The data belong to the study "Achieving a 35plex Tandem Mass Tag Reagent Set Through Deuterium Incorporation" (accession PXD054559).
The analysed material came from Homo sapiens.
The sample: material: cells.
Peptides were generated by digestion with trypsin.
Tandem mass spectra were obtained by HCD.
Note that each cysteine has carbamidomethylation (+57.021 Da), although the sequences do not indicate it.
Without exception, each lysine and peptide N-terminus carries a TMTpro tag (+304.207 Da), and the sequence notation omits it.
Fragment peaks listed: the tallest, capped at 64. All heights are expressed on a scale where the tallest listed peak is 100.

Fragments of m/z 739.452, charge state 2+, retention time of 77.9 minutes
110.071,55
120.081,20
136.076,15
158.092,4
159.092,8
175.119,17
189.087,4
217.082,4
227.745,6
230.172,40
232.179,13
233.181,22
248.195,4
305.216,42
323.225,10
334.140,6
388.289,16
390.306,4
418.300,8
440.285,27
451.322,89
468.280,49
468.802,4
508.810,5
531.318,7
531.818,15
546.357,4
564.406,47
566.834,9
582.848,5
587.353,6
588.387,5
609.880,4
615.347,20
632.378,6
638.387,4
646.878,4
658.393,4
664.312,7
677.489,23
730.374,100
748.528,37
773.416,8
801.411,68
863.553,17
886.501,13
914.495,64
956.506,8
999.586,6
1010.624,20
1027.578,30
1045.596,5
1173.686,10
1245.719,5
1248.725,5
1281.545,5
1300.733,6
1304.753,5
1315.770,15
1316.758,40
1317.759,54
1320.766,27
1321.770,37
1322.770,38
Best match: YFDALLK (99%)
Backbone bonds with an ion: 6 of 6
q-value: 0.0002
Protein's organism: Homo sapiens
Measured neutral mass: 1476.889 Da
Order not shown by the fragments: none
Peak assignments: {"b3": 730.374, "y1": 451.322, "b4": 801.411, "b5": 914.495, "b1": 468.280, "y2": 564.406, "whole tag": 305.216, "y4": 748.528, "b6": 1027.578, "a1": 440.285, "y3": 677.489, "Imm-F": 120.081, "b2": 615.347, "y6": 1010.624, "y5": 863.553, "Imm-Y": 136.076, "a5": 886.501, "a4": 773.416, "internal FDA": 334.140, "a6": 999.586, "a2": 587.353}